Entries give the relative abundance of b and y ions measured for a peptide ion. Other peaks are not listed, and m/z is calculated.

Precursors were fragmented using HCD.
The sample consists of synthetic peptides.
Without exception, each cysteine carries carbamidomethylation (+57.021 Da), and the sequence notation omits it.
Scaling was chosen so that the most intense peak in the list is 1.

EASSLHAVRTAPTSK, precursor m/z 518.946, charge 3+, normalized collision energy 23
147.113 = 0.04 [y1+]
201.087 = 0.13 [b2+]
234.145 = 0.02 [y2+]
288.119 = 0.02 [b3+]
380.719 = 0.02 [y7++]
430.253 = 0.04 [y8++]
432.245 = 0.02 [y4+]
465.772 = 0.15 [y9++]
488.235 = 0.01 [b5+]
534.301 = 0.38 [y10++]
562.296 = 0.02 [b11++]
590.844 = 0.13 [y11++]
625.294 = 0.01 [b6+]
634.359 = 0.20 [y12++]
661.347 = 0.02 [b13++]
677.875 = 1.00 [y13++]
704.863 = 0.05 [b14++]
713.394 = 0.10 [y14++]

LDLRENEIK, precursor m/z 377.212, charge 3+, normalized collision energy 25
147.113 = 0.12 [y1+]
229.118 = 0.05 [b2+]
249.655 = 0.01 [b4++]
260.197 = 0.14 [y2+]
389.239 = 0.01 [y3+]
394.717 = 0.03 [y6++]
435.719 = 0.01 [b7++]
451.259 = 0.47 [y7++]
498.303 = 0.01 [b4+]
503.282 = 0.01 [y4+]
508.772 = 1.00 [y8++]
627.346 = 0.01 [b5+]
632.325 = 0.01 [y5+]
741.389 = 0.01 [b6+]
788.426 = 0.01 [y6+]
870.432 = 0.09 [b7+]

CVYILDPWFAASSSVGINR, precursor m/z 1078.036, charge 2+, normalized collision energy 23
175.119 = 0.03 [y1+]
260.106 = 0.19 [b2+]
289.162 = 0.16 [y2+]
402.246 = 0.02 [y3+]
423.170 = 0.51 [b3+]
459.267 = 0.27 [y4+]
536.254 = 0.51 [b4+]
558.336 = 0.08 [y5+]
645.368 = 0.08 [y6+]
649.338 = 0.44 [b5+]
696.357 = 0.02 [y13++]
732.400 = 0.11 [y7+]
753.870 = 0.02 [y14++]
764.365 = 0.81 [b6+]
819.432 = 0.19 [y8+]
866.954 = 0.05 [y16++]
890.469 = 0.23 [y9+]
948.486 = 0.24 [y17++]
961.506 = 0.27 [y10+]
1047.497 = 0.11 [b8+]
1108.575 = 0.18 [y11+]
1194.565 = 0.12 [b9+]
1265.602 = 0.10 [b10+]
1294.654 = 0.05 [y12+]
1336.639 = 0.10 [b11+]
1391.707 = 1.00 [y13+]
1423.672 = 0.03 [b12+]
1506.734 = 0.45 [y14+]
1619.818 = 0.19 [y15+]
1732.902 = 0.03 [y16+]

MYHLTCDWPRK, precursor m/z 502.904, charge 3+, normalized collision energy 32
147.113 = 0.05 [y1+]
200.637 = 0.09 [y3++]
273.131 = 0.06 [b4++]
293.677 = 0.22 [y4++]
295.111 = 0.03 [b2+]
303.214 = 0.05 [y2+]
323.655 = 0.01 [b5++]
351.190 = 0.01 [y5++]
400.267 = 1.00 [y3+]
403.670 = 0.01 [b6++]
431.205 = 0.10 [y6++]
432.170 = 0.37 [b3+]
461.183 = 0.03 [b7++]
481.729 = 0.13 [y7++]
538.271 = 0.19 [y8++]
545.254 = 0.09 [b4+]
554.223 = 0.01 [b8++]
586.346 = 0.47 [y4+]
606.801 = 0.53 [y9++]
646.302 = 0.07 [b5+]
680.800 = 0.01 [b10++]
688.332 = 0.15 [y10++]
701.373 = 0.16 [y5+]
806.332 = 0.02 [b6+]
861.404 = 0.13 [y6+]
921.359 = 0.15 [b7+]
962.451 = 0.30 [y7+]
1075.535 = 0.18 [y8+]

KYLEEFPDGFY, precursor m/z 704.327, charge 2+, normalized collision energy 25
182.081 = 0.66 [y1+]
292.166 = 0.02 [b2+]
329.150 = 0.34 [y2+]
386.171 = 0.01 [y3+]
405.250 = 0.08 [b3+]
454.232 = 0.01 [b7++]
501.198 = 0.07 [y4+]
534.292 = 0.08 [b4+]
540.256 = 0.05 [b9++]
598.251 = 1.00 [y5+]
613.790 = 0.11 [b10++]
663.335 = 0.22 [b5+]
745.319 = 0.21 [y6+]
810.403 = 0.64 [b6+]
874.362 = 0.02 [y7+]
907.456 = 0.07 [b7+]
1003.404 = 0.01 [y8+]
1022.483 = 0.05 [b8+]
1079.504 = 0.45 [b9+]
1226.573 = 0.29 [b10+]

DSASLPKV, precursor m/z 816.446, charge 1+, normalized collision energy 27
246.181 = 0.03 [y2+]
274.103 = 0.01 [b3+]
343.234 = 1.00 [y3+]
361.135 = 0.08 [b4+]
456.318 = 0.06 [y4+]
474.219 = 0.03 [b5+]
543.350 = 0.03 [y5+]
571.272 = 0.01 [b6+]
614.387 = 0.02 [y6+]
699.367 = 0.01 [b7+]
701.419 = 0.08 [y7+]

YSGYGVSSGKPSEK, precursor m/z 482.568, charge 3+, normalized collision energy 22
147.113 = 0.07 [y1+]
251.103 = 0.26 [b2+]
410.214 = 0.06 [y8++]
459.748 = 0.02 [y9++]
460.240 = 0.05 [y4+]
488.259 = 0.18 [y10++]
569.791 = 0.10 [y11++]
598.301 = 1.00 [y12++]
641.817 = 0.83 [y13++]
819.421 = 0.04 [y8+]

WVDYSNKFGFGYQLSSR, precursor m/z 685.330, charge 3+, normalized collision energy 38
175.119 = 0.68 [y1+]
286.155 = 0.08 [b2+]
349.183 = 0.22 [y3+]
401.182 = 0.07 [b3+]
462.267 = 0.33 [y4+]
590.326 = 0.23 [y5+]
645.336 = 0.16 [y11++]
753.389 = 0.21 [y6+]
810.410 = 0.50 [y7+]
957.479 = 0.14 [y8+]
1014.500 = 1.00 [y9+]
1161.569 = 0.87 [y10+]
1289.664 = 0.13 [y11+]
1403.707 = 0.07 [y12+]

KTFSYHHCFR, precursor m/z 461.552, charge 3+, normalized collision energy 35
175.119 = 0.86 [y1+]
230.150 = 0.02 [b2+]
310.142 = 0.37 [y4++]
322.187 = 0.11 [y2+]
378.672 = 0.45 [y5++]
460.203 = 0.11 [y6++]
482.218 = 0.50 [y3+]
503.719 = 0.32 [y7++]
577.253 = 0.34 [y8++]
619.277 = 1.00 [y4+]
627.314 = 0.12 [b5+]
627.777 = 0.47 [y9++]
756.336 = 0.27 [y5+]
764.373 = 0.05 [b6+]
919.399 = 0.09 [y6+]
1006.431 = 0.21 [y7+]

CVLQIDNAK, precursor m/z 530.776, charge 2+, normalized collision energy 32
147.113 = 0.07 [y1+]
218.150 = 0.07 [y2+]
260.106 = 0.88 [b2+]
332.193 = 0.24 [y3+]
344.685 = 0.01 [y6++]
373.190 = 0.17 [b3+]
401.227 = 0.02 [y7++]
447.220 = 0.32 [y4+]
450.761 = 0.01 [y8++]
501.249 = 0.04 [b4+]
560.304 = 0.45 [y5+]
614.333 = 0.01 [b5+]
688.362 = 0.34 [y6+]
729.360 = 0.01 [b6+]
801.446 = 1.00 [y7+]
900.515 = 0.06 [y8+]
914.440 = 0.01 [b8+]